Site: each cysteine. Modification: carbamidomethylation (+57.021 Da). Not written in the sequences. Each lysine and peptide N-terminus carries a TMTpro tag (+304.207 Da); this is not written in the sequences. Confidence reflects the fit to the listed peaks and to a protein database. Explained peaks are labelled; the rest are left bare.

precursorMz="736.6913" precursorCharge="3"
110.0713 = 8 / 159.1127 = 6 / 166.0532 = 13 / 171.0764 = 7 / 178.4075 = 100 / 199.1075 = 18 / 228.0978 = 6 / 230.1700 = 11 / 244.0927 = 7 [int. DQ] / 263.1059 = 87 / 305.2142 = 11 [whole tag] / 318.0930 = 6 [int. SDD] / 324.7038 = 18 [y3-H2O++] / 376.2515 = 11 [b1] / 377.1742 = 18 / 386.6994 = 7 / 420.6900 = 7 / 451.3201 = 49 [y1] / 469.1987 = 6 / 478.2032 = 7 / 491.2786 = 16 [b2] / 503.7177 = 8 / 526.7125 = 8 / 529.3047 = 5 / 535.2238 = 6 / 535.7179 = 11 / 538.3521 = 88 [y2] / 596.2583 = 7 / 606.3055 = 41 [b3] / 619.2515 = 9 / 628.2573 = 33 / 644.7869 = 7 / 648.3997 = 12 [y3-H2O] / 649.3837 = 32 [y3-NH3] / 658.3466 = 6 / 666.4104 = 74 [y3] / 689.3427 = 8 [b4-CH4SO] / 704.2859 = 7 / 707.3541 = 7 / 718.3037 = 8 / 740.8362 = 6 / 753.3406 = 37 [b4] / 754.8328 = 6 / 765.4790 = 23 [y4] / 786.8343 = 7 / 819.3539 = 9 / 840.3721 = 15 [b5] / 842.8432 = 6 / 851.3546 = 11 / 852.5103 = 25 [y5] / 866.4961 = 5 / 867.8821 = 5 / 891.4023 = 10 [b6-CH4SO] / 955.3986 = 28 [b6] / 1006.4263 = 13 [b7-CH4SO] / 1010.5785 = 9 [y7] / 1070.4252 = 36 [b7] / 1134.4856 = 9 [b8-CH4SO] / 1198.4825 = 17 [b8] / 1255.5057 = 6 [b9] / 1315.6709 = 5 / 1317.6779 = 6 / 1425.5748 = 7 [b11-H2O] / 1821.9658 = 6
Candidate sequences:
* ADDM[Oxidation]SDDQGTSVQSK | very strong
Formula: C76[13C]14H148N20[15N]4O37S
Precursor error: +0.5 ppm
Observed mass: 2207.052 Da
Residues whose order the peaks leave open: none

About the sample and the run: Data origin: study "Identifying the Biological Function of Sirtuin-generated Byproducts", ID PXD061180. Sample species: Homo sapiens. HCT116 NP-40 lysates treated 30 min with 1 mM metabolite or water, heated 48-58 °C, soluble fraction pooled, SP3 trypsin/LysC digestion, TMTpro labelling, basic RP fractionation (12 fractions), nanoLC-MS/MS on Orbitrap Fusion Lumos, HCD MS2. Sample conditions: strain: HCT116; material: cell lysate; extract: soluble fraction after 48-58 °C heat gradient; multiplexed treatments: water control, O-acetyl-ADP-ribose, ADP-ribose, nicotinamide, NAD, AMP (1 mM each). enzyme=trypsin. The measurements used Orbitrap Fusion Lumos as the mass spectrometer and HCD for fragmentation.